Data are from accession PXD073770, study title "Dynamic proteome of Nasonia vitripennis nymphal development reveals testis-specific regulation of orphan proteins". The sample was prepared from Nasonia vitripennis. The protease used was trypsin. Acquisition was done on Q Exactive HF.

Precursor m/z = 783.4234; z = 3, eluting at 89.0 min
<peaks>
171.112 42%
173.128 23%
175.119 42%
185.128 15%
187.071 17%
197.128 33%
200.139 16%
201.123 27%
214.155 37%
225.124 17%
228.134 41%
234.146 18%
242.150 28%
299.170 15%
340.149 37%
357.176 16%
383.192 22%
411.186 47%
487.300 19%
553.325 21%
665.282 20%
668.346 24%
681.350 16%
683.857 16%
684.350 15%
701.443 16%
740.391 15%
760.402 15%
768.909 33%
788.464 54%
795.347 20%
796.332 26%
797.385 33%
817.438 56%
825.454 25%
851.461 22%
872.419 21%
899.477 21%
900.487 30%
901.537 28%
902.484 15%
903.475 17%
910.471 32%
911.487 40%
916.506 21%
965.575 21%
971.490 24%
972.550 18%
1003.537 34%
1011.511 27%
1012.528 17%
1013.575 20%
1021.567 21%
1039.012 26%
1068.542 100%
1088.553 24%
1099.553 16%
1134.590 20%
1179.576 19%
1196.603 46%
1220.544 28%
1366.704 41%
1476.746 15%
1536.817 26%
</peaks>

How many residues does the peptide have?
22 residues.

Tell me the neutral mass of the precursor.
By the relation M = (m/z − 1.00728) × 3, M is 2347.248 Da.

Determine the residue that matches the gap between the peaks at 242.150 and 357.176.
The spacing of 115.026 matches aspartate (D), whose residue mass is 115.027.

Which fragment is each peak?
int AV 171.11
int VT-CO 173.13
y1 175.12
int AI 185.13
int DA 187.07
int VT 201.12
a2 214.16
b2-NH3 225.12
int GLG 228.13
b2 242.15
int GLQ 299.17
b3-NH3 340.15
b3 357.18
b4-NH3 411.19
y4 553.33
y5 668.35
b7-H2O 681.35
y12^2+ 683.86
y13^2+ 740.39
y14-NH3^2+ 760.40
y14^2+ 768.91
y6 797.39
y15^2+ 825.45
b9-H2O 851.46
y17-H2O^2+ 902.48
y7 910.47
y17^2+ 911.49
y8 1011.51
b11-H2O 1021.57
y9 1068.54
y10-NH3 1179.58
y10 1196.60
y12 1366.70
y14 1536.82

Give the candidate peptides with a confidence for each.
QLDAVTAIGLGLQGTLEDQLHR
Confidence: 0.99